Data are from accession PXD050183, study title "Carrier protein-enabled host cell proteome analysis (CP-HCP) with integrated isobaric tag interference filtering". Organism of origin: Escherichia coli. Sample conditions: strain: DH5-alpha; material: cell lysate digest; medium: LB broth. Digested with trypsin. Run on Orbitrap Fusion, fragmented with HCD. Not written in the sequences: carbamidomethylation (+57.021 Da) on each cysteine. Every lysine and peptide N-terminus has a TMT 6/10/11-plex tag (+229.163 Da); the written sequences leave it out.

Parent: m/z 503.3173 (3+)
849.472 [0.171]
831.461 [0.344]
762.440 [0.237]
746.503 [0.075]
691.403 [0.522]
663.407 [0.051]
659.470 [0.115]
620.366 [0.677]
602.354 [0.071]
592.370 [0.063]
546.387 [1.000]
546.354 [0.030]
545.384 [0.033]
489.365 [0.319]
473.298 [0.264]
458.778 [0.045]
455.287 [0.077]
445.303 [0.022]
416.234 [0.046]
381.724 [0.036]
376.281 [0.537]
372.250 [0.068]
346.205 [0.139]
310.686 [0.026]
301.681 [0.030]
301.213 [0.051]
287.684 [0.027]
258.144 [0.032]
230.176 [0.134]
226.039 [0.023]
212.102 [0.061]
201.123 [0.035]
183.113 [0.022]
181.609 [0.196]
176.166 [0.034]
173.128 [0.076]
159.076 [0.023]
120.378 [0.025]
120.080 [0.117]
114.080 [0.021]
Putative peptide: AATFAASLGLK
How sure: very strong, 99%
Runners-up: -
PTMs: only the fixed ones
Monoisotopic mass: 1506.9176 Da
Precursor mass error: +8.3 ppm
Matched intensity: 82%
Bonds covered: 10 of 10
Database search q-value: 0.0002
From protein: Pyridoxine 5'-phosphate synthase (pdxJ, P0A795)
Position in protein: 178-188
Species: Escherichia coli
Neutral mass: 1506.930 Da
Residues whose order the peaks leave open: none
Peak identities:
- F immonium, 120.080
- internal AS, 159.076
- b1, 301.213
- b2, 372.250
- y1, 376.281
- a3, 445.303
- b3-18, 455.287
- b3, 473.298
- y2, 489.365
- y3, 546.387
- a4, 592.370
- b4-18, 602.354
- b4, 620.366
- y4, 659.470
- a5, 663.407
- b5, 691.403
- y5, 746.503
- b6, 762.440
- b7-18, 831.461
- b7, 849.472